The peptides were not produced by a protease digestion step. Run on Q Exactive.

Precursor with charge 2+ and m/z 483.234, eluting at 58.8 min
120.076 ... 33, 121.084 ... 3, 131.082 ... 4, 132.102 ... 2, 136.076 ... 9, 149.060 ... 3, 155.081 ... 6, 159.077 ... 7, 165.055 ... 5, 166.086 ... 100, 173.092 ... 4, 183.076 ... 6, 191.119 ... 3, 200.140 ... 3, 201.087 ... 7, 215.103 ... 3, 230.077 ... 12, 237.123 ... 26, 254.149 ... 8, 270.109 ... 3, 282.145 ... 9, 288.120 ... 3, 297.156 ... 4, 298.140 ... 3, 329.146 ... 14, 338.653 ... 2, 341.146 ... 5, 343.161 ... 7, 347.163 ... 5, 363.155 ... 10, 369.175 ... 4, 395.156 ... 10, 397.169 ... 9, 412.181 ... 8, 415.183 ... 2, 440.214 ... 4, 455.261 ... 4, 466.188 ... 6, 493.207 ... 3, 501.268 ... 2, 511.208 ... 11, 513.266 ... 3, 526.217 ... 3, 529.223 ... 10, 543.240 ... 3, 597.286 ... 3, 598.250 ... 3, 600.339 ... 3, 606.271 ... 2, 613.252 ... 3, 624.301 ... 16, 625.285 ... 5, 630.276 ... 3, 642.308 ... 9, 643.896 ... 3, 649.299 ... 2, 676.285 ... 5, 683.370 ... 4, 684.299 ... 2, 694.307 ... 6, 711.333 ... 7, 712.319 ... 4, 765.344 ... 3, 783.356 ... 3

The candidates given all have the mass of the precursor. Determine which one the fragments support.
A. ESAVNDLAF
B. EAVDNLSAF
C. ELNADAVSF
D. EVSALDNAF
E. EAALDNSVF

Answer B: EAVDNLSAF. b and y ion matches: 3 for A, 6 for B, 2 for C, 3 for D and 2 for E.

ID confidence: firm
What each peak is: 131.08 [int SA-CO], 159.08 [int SA], 166.09 [y1+], 173.09 [a2+], 183.08 [b2-H2O+], 201.09 [b2+], 215.10 [int VD], 230.08 [int DN], 237.12 [y2+], 282.15 [b3-H2O+], 329.15 [int VDN], 343.16 [int DNL], 397.17 [b4-H2O+], 415.18 [b4+], 529.22 [b5+], 624.30 [b6-H2O+], 625.29 [b6-NH3+], 642.31 [b6+], 711.33 [b7-H2O+], 712.32 [b7-NH3+], 783.36 [b8-NH3+]